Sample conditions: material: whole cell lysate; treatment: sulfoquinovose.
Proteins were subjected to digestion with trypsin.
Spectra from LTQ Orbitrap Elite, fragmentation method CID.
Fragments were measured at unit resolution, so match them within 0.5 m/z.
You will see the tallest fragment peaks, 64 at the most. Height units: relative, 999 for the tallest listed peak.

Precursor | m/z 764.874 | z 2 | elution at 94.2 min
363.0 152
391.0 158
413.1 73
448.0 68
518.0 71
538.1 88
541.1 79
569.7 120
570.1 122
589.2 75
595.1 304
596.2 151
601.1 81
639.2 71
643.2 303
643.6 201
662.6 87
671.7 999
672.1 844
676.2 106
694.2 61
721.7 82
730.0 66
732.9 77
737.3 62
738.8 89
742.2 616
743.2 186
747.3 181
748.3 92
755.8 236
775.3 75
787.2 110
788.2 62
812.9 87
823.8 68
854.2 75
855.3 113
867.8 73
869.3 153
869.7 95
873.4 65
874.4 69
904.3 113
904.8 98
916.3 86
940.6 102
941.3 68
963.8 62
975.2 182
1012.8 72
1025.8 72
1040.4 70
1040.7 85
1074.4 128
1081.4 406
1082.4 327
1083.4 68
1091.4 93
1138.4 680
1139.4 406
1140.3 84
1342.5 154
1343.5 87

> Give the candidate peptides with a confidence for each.
SVGFGPEIFGFTDR - 90%; or SVGFGPELFGFTDR - 10%
I/L variants: identical fragment masses.

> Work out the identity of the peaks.
538.1 is y4; 595.1 is y5; 742.2 is y6; 855.3 is y7; 1081.4 is y9; 541.1 is y9++; 1138.4 is y10; 570.1 is y10++; 643.2 is y11++; 1342.5 is y12; 671.7 is y12++; 721.7 is y13++; 448.0 is b5; 787.2 is b8; 916.3 is b9-H2O; 363.0 is a4; 391.0 is y3 or b4; 755.8 is prec-H2O++; 596.2 is y5 M+1; 743.2 is y6 M+1; 788.2 is b8 M+1; 1082.4 is y9 M+1; 1139.4 is y10 M+1; 1343.5 is y12 M+1

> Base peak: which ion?
Ion: y12++. m/z: 671.7. Corresponds to the last 12 residues (GFGPEIFGFTDR), charge 2+.

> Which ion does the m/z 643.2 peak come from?
m/z 643.2, ion y11++, the last 11 residues (FGPEIFGFTDR), charge 2+.